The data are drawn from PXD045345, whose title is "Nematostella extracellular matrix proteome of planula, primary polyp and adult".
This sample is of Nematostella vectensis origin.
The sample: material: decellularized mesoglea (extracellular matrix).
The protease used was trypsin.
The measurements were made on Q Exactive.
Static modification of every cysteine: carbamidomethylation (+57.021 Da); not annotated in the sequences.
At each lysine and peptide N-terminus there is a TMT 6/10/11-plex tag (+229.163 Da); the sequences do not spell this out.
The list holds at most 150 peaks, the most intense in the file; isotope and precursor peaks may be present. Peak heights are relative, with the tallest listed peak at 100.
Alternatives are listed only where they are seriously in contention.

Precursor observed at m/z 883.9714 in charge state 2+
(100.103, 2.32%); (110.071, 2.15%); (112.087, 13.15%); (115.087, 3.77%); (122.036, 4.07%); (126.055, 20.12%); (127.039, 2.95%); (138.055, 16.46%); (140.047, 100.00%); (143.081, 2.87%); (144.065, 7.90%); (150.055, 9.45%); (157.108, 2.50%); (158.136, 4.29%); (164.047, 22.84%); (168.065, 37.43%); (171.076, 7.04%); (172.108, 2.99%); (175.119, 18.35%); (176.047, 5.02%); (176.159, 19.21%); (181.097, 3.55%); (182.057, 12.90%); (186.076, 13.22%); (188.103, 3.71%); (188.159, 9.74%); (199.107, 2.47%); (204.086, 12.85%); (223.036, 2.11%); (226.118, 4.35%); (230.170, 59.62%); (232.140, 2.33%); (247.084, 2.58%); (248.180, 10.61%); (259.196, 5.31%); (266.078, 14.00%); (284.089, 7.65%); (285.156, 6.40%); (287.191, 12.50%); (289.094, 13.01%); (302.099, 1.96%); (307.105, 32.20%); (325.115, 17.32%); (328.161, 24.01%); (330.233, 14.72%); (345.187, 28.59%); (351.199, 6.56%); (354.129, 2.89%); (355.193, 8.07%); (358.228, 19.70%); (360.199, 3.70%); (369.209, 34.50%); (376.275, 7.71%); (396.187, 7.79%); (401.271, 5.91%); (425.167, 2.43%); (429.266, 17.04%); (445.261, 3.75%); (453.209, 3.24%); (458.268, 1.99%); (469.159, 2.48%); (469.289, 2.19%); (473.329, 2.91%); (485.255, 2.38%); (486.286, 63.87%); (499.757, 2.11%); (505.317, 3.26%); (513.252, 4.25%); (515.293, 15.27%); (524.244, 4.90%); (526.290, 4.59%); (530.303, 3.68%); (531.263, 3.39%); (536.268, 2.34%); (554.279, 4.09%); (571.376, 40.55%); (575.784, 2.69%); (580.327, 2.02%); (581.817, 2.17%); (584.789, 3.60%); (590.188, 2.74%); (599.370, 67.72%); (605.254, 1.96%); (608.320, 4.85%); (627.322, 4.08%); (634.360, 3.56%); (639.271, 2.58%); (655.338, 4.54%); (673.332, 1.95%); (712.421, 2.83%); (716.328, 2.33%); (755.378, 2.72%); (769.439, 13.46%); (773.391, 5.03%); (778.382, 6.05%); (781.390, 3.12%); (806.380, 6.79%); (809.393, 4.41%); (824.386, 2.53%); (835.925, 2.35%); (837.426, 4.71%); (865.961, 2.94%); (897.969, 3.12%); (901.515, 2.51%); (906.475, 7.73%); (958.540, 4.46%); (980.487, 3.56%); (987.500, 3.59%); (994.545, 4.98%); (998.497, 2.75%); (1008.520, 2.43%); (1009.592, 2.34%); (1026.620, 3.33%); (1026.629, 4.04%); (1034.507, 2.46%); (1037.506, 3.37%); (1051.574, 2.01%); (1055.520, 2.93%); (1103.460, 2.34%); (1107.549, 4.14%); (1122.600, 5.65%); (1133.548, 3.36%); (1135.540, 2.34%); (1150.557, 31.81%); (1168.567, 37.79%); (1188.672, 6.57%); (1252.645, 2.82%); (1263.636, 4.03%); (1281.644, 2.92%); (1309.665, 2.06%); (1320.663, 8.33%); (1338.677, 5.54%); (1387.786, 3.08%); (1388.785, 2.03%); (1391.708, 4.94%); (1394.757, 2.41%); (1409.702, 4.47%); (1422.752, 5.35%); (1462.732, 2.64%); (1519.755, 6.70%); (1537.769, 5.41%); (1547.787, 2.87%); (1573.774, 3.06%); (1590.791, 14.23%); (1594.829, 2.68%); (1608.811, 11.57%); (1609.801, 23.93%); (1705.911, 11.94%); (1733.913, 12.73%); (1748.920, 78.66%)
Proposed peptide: GAAGLP(ox)GP(ox)QGANGIP(ox)GR
How sure: about even
Measured neutral mass: 1765.928 Da
Peak identities: 112.087 (immonium R-17), 157.108 (y1-18), 175.119 (y1), 230.170 (tag ion), 232.140 (y2), 259.196 (a1), 285.156 (int NGI), 287.191 (b1), 328.161 (y3-17), 330.233 (a2), 345.187 (y3), 358.228 (b2), 401.271 (a3), 429.266 (b3), 458.268 (y4), 486.286 (b4), 499.757 (y10^2+), 515.293 (y5), 571.376 (a5), 584.789 (y12^2+), 599.370 (b5), 712.421 (b6), 769.439 (b7), 998.497 (y10), 1055.520 (y11), 1168.567 (y12), 1252.645 (b12), 1281.644 (y13), 1309.665 (b13), 1338.677 (y14), 1394.757 (a14), 1409.702 (y15), 1422.752 (b14)